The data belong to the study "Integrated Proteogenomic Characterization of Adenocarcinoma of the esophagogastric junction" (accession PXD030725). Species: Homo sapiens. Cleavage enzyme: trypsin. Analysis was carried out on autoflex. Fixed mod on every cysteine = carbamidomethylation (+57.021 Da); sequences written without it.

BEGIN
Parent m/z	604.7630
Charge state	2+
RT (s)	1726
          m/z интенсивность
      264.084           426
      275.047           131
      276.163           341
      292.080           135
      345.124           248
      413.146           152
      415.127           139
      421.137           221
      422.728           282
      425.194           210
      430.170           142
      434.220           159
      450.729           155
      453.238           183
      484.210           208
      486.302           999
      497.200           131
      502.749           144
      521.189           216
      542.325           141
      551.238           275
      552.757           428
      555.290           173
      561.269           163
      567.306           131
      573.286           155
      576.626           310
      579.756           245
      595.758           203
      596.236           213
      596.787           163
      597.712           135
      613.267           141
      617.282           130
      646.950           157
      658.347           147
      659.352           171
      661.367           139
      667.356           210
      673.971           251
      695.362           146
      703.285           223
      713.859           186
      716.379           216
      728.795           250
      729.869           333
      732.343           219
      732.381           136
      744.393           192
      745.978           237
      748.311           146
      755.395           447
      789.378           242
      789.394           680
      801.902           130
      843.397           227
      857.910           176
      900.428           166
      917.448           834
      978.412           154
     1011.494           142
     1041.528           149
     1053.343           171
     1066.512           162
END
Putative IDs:
* CMQGMDPITR (0.99)
Modified residues: only the fixed ones
Molecular formula: C47H81N15O16S3
Calculated monoisotopic mass: 1207.5148 Da
Explained intensity: 27%
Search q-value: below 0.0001
From protein: E3 ubiquitin-protein ligase UBR2 (UBR2, Q8IWV8)
Protein positions: 513-522
Protein's organism: Homo sapiens
Precursor neutral mass: 1207.511 Da
Order not shown by the fragments: C1-M2, M5-D6, P7-I8, T9-R10
Peak identities: 276.163 is y2+ | 486.302 is y4+ | 732.381 is y6+ | 789.394 is y7+ | 917.448 is y8+ | 292.080 is b2+ | 900.428 is y8-NH3+ | 264.084 is a2+ | 595.758 is parent-H2O++